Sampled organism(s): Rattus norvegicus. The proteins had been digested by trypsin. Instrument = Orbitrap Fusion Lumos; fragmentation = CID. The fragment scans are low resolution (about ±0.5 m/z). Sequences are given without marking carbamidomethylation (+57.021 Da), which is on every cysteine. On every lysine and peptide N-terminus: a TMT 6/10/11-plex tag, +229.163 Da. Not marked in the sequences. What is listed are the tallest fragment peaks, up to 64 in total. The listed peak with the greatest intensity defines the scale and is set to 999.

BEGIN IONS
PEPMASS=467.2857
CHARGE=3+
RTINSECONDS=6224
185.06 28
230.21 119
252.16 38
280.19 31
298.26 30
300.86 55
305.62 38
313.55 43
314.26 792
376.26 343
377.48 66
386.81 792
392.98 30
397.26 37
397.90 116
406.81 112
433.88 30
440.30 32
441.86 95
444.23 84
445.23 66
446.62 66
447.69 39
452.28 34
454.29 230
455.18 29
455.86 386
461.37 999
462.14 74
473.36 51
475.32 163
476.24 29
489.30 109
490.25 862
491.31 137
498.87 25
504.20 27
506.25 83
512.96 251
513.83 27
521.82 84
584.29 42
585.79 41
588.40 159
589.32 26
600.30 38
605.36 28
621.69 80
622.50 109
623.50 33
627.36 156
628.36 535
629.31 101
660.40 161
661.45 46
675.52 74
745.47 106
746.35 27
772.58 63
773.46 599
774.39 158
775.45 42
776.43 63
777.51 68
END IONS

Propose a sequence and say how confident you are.
YLPGIHNK
Posterior probability: 0.90

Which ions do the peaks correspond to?
ion	m/z
y3++	314.26
y1	376.26
b6++	455.86
precursor-H2O+++	461.37
y2	490.25
y2 13C	491.31
b2	506.25
b7++	512.96
y3	627.36
b4	660.40
b4 13C	661.45
b5	773.46
b5 13C	774.39

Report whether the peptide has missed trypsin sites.
Missed cleavages: none.

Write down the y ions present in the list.
y1, y2 and y3.